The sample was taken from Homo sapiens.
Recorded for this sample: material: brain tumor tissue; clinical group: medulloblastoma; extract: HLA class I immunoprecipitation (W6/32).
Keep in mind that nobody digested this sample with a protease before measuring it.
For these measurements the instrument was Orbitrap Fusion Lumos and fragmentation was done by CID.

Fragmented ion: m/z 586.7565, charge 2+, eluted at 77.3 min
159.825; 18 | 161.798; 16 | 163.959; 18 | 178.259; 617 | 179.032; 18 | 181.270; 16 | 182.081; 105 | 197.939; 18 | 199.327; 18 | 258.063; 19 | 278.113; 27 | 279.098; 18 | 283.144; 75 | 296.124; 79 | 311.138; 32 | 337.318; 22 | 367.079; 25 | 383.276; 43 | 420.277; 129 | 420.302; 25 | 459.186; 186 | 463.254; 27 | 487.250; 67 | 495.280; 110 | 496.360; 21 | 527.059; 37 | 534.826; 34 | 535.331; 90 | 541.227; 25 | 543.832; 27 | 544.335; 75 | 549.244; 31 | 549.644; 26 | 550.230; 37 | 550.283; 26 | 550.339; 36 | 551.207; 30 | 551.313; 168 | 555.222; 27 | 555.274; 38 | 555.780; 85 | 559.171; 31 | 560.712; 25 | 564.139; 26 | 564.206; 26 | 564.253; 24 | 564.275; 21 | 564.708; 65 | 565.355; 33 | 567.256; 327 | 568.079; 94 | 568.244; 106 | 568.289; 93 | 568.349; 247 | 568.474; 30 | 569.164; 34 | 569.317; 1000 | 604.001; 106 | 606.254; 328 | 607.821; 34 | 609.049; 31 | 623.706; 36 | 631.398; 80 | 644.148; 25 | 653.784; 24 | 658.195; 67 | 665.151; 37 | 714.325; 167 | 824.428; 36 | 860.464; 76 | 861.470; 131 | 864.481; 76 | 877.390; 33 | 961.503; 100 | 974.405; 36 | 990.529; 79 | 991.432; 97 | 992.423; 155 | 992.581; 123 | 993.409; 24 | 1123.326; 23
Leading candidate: FTGNFFYNY
Reliability: 0.99
Modifications: none | Calculated mass: 1171.4975 Da | Precursor error: +0.8 ppm | Bond coverage: 4 of 8 | Observed mass: 1171.498 Da | Stretches of unproven order: F1-F5
Annotation:
182.08	y1
278.11	y2-H2O
279.10	y2-NH3
296.12	y2
459.19	y3
549.24	b5-H2O
550.23	b5-NH3
567.26	b5
606.25	y4
714.33	b6
877.39	b7
974.41	b8-NH3
991.43	b8